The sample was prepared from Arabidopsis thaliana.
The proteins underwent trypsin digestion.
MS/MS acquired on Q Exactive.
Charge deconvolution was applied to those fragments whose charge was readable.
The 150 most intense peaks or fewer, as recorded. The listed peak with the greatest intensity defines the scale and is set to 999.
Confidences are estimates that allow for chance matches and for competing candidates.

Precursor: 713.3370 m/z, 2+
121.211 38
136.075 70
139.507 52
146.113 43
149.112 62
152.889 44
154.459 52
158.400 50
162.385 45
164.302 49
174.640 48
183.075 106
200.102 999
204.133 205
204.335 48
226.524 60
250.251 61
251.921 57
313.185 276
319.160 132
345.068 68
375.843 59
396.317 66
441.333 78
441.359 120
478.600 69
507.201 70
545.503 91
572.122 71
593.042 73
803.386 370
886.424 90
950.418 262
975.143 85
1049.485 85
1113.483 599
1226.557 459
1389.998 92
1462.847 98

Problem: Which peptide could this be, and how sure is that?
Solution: AQLYM[+15.9949]DGAQIDGK
Reliability: confident, 99%

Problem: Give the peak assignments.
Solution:
- 136.075: imm. Y
- 183.075: b2-NH3
- 200.102: b2
- 204.133: y2
- 313.185: b3
- 319.160: y3
- 803.386: y8
- 886.424: y9-CH4SO
- 950.418: y9
- 1049.485: y10-CH4SO
- 1113.483: y10
- 1226.557: y11

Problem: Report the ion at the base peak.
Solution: For m/z 200.102, the assignment is b2: the first 2 residues (AQ), charge 1+.

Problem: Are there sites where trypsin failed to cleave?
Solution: None were missed.